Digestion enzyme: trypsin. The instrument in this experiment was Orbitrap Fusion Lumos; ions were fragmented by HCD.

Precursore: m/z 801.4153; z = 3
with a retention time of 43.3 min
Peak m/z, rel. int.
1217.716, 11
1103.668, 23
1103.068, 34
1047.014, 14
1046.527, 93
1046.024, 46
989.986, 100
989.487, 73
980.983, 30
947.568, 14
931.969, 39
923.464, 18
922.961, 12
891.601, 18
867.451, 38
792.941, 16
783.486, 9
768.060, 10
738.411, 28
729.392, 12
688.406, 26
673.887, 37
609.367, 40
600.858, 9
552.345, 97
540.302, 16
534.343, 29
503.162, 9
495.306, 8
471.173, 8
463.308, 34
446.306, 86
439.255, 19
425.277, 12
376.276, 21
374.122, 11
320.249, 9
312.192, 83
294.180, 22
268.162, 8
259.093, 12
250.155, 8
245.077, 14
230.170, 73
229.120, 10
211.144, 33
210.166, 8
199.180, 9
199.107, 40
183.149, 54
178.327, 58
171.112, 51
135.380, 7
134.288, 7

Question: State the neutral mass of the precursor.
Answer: By the relation M = (m/z − 1.00728) × 3, M is 2401.224 Da.

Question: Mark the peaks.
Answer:
- y1, 376.276
- y2, 463.308
- y3, 534.343
- y4, 891.601
- y4 2+, 446.306
- y6 2+, 552.345
- y7, 1217.716
- y7 2+, 609.367
- y8 2+, 673.887
- y9 2+, 738.411
- y11 2+, 867.451
- y12 2+, 931.969
- y13 2+, 989.487
- y14 2+, 1046.024
- b2, 199.107
- b3, 312.192
- b4, 425.277
- b5, 540.302
- y5-NH3 2+, 495.306
- y7-NH3 2+, 600.858
- y12-H2O 2+, 922.961
- y12-NH3 2+, 923.464
- y13-NH3 2+, 980.983
- b3-H2O, 294.180
- a2, 171.112
- internal-PL-CO, 183.149
- internal-PL, 211.144
- internal-LD, 229.120
- internal-DE, 245.077
- internal-EE, 259.093
- internal-DEE, 374.122
- internal-PLLD, 439.255
- internal-DEEE, 503.162
- intact tag, 230.170
- y13 2+ M+1, 989.986
- y14 2+ M+1, 1046.527

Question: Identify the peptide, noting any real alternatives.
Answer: TPLLDEEEEENPDK[TMT6plex]ASK[TMT6plex], probability 99%

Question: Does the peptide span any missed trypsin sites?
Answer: 1 missed, following K14.

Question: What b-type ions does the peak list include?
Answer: b2, b3, b4 and b5.

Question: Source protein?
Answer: Plasma membrane calcium-transporting ATPase 4 (ATP2B4, P23634), residues 1181 to 1197.

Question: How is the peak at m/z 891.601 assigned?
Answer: The signal at m/z 891.601 is annotated y4: the last 4 residues (KASK), charge 1+.